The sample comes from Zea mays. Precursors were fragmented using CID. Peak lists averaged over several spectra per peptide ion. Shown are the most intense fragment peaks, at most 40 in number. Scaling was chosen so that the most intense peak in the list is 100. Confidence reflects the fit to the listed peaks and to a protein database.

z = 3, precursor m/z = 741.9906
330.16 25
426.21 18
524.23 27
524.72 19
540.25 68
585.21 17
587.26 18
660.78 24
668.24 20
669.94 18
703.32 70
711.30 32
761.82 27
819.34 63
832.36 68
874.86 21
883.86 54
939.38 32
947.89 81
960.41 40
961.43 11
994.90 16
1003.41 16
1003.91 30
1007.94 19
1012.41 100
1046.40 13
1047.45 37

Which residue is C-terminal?
Arginine (R).

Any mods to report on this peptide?
Yes. Modification entry: carbamidomethylation on C9.

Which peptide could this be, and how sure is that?
SLEQEDTTC[Carbamidomethyl]ISQEYGGGGHR (99%)

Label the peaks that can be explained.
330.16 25 b3
426.21 18 y4
524.23 27 y10++
524.72 19 y10++ isotope
540.25 68 y6
585.21 17 unassigned
587.26 18 b5
660.78 24 y12++
668.24 20 unassigned
669.94 18 unassigned
703.32 70 y7
711.30 32 y13++
761.82 27 y14++
819.34 63 y15++
832.36 68 y8
874.86 21 y16-H2O++
883.86 54 y16++
939.38 32 y17-NH3++
947.89 81 y17++
960.41 40 y9
961.43 11 y9 isotope
994.90 16 unassigned
1003.41 16 y18-H2O++
1003.91 30 y18-NH3++
1007.94 19 unassigned
1012.41 100 y18++
1046.40 13 b9-H2O
1047.45 37 y10